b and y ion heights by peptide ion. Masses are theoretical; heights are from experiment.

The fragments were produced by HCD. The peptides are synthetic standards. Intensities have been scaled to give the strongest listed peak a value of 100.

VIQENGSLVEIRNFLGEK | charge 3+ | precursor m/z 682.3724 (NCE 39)
1) 147.113   76 y1
2) 213.160   59 b2
3) 276.155   21 y2
4) 333.177   100 y3
5) 341.218   20 b3
6) 354.190   11 y6 2+
7) 432.240   2 y7 2+
8) 446.261   31 y4
9) 470.261   3 b4
10) 488.782   24 y8 2+
11) 553.304   28 y9 2+
12) 602.838   40 y10 2+
13) 659.380   25 y11 2+
14) 702.896   15 y12 2+
15) 707.372   11 y6
16) 731.407   39 y13 2+
17) 788.428   34 y14 2+
18) 852.949   23 y15 2+
19) 863.473   26 y7
20) 885.481   2 b16 2+
21) 916.979   10 y16 2+
22) 973.521   3 y17 2+
23) 976.557   38 y8
24) 1105.600   59 y9
25) 1204.668   49 y10
26) 1317.753   24 y11
27) 1404.785   10 y12
28) 1461.806   13 y13
29) 1575.849   13 y14
30) 1704.891   3 y15

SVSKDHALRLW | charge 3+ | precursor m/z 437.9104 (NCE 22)
1) 187.108   9 b2
2) 205.097   1 y1
3) 274.140   1 b3
4) 318.181   1 y2
5) 327.664   4 b6 2+
6) 329.705   1 y5 2+
7) 363.182   2 b7 2+
8) 398.235   2 y6 2+
9) 419.725   1 b8 2+
10) 455.748   2 y7 2+
11) 474.282   1 y3
12) 497.775   1 b9 2+
13) 517.262   1 b5
14) 519.796   2 y8 2+
15) 554.317   5 b10 2+
16) 563.312   100 y9 2+
17) 587.366   5 y4
18) 612.846   3 y10 2+
19) 654.321   1 b6
20) 658.404   5 y5
21) 795.462   1 y6
22) 910.489   1 y7

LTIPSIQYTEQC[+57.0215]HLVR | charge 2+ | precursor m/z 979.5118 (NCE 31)
1) 175.119   13 y1
2) 215.139   23 b2
3) 274.187   5 y2
4) 387.271   4 y3
5) 524.330   6 y4
6) 603.290   4 y9 2+
7) 667.320   7 y10 2+
8) 684.361   20 y5
9) 723.862   8 y11 2+
10) 767.378   7 y12 2+
11) 812.420   18 y6
12) 815.904   100 y13 2+
13) 872.446   13 y14 2+
14) 941.462   21 y7
15) 1042.510   41 y8
16) 1205.573   56 y9
17) 1333.632   57 y10
18) 1533.748   5 y12
19) 1630.801   41 y13

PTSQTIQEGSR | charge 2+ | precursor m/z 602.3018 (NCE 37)
1) 175.119   38 y1
2) 199.108   72 b2
3) 286.140   18 b3
4) 319.172   22 y3
5) 576.274   38 y5
6) 689.358   38 y6
7) 790.405   86 y7
8) 918.464   36 y8
9) 1005.496   100 y9
10) 1106.544   63 y10

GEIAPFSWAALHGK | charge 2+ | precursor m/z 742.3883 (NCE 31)
1) 147.113   6 y1
2) 187.071   27 b2
3) 204.134   8 y2
4) 300.155   72 b3
5) 341.193   16 y3
6) 371.193   11 b4
7) 454.277   9 y4
8) 525.314   7 y5
9) 557.296   51 y10 2+
10) 592.814   16 y11 2+
11) 596.352   14 y6
12) 782.431   10 y7
13) 869.463   36 y8
14) 1016.531   16 y9
15) 1113.584   100 y10
16) 1184.621   14 y11

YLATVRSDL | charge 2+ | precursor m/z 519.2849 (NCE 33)
1) 132.102   1 y1
2) 247.129   1 y2
3) 277.155   18 b2
4) 334.161   1 y3
5) 345.693   1 y6 2+
6) 348.192   2 b3
7) 381.211   1 y7 2+
8) 437.753   1 y8 2+
9) 449.239   1 b4
10) 490.262   3 y4
11) 589.330   7 y5
12) 690.378   22 y6
13) 704.409   1 b6
14) 761.415   100 y7
15) 791.441   1 b7
16) 874.499   13 y8
17) 906.468   1 b8

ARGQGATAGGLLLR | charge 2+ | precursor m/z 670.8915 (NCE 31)
1) 175.119   100 y1
2) 228.146   11 b2
3) 628.414   22 y6
4) 699.451   13 y7
5) 770.390   25 b9
6) 800.499   29 y8
7) 827.412   27 b10
8) 871.536   12 y9
9) 928.557   34 y10
10) 940.496   48 b11
11) 1053.580   41 b12
12) 1113.637   70 y12
13) 1166.664   53 b13

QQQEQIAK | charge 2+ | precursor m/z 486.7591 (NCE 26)
1) 147.113   58 y1
2) 218.150   82 y2
3) 331.234   22 y3
4) 588.335   56 y5
5) 716.394   100 y6

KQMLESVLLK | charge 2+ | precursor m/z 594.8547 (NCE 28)
1) 147.113   73 y1
2) 257.161   8 b2
3) 260.197   25 y2
4) 373.281   15 y3
5) 501.285   10 b4
6) 521.802   25 b9 2+
7) 530.807   9 y9 2+
8) 559.381   13 y5
9) 688.424   21 y6
10) 801.508   33 y7
11) 816.428   34 b7
12) 929.512   49 b8
13) 932.549   100 y8
14) 1042.597   31 b9
15) 1060.607   91 y9

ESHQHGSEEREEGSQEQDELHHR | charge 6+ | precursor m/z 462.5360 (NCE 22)
1) 175.119   8 y1
2) 217.082   2 b2
3) 225.122   4 y3 2+
4) 281.664   7 y4 2+
5) 310.133   2 b5 2+
6) 312.178   12 y2
7) 338.644   2 b6 2+
8) 346.185   11 y5 2+
9) 382.160   2 b7 2+
10) 403.699   100 y6 2+
11) 436.185   3 b11 3+
12) 446.681   6 b8 2+
13) 449.237   14 y3
14) 467.728   70 y7 2+
15) 479.199   6 b12 3+
16) 498.206   40 b13 3+
17) 527.217   92 b14 3+
18) 532.249   41 y8 2+
19) 562.321   6 y4
20) 569.903   19 b15 3+
21) 612.917   11 b16 3+
22) 619.258   2 b5
23) 691.363   2 y5
24) 746.806   9 b13 2+
25) 790.322   13 b14 2+
26) 806.390   2 y6
27) 854.351   8 b15 2+

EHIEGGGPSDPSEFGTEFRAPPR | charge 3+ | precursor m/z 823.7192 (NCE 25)
1) 267.109   67 b2
2) 272.172   2 y2
3) 369.224   3 y3
4) 372.219   3 y6 2+
5) 380.193   51 b3
6) 509.235   22 b4
7) 515.775   3 y9 2+
8) 566.257   6 b5
9) 589.309   6 y10 2+
10) 623.278   9 b6
11) 680.300   9 b7
12) 745.873   100 y13 2+
13) 803.386   4 y14 2+
14) 864.385   2 b9
15) 895.429   22 y16 2+
16) 923.940   18 y17 2+
17) 952.450   27 y18 2+
18) 979.412   19 b10
19) 980.961   68 y19 2+
20) 1045.482   83 y20 2+
21) 1050.967   2 b20 2+
22) 1102.024   69 y21 2+